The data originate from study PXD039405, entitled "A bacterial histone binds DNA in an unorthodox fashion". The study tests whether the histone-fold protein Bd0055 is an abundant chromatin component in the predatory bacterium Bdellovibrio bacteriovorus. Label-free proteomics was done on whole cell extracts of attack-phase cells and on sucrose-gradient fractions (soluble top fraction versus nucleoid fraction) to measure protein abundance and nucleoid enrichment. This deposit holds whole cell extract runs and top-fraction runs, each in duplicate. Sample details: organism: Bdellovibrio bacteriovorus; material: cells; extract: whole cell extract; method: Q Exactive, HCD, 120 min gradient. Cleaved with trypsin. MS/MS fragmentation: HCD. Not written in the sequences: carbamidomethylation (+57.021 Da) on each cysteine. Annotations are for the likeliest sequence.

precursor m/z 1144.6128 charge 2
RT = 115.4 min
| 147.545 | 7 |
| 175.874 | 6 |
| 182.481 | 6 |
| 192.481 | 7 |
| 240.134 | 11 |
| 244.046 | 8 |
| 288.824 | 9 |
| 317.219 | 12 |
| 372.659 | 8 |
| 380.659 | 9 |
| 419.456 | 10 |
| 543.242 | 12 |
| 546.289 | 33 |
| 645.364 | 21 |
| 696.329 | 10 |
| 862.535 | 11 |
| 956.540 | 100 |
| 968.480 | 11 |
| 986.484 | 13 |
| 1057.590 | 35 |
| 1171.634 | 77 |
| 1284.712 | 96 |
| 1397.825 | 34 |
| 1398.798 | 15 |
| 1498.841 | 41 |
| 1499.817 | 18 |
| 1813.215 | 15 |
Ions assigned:
y3 317.219
y5 546.289
y6 645.364
y9 956.540
y10 1057.590
y11 1171.634
y12 1284.712
y14 1498.841
b3-H2O 240.134
b6-H2O 543.242
b10-H2O 986.484
Possible sequences: {"GTVSSEQTTILNTPTLVNDGIK": "highly likely, 90%"}
Formula: C97H166N26O37
Precursor error: +8.9 ppm
Matched intensity: 71%
Bonds covered: 8 of 21
Precursor neutral mass: 2287.211 Da
Residues the ladder does not order: G1-T8, T9-I10, P14-L16, N18-D19, G20-K22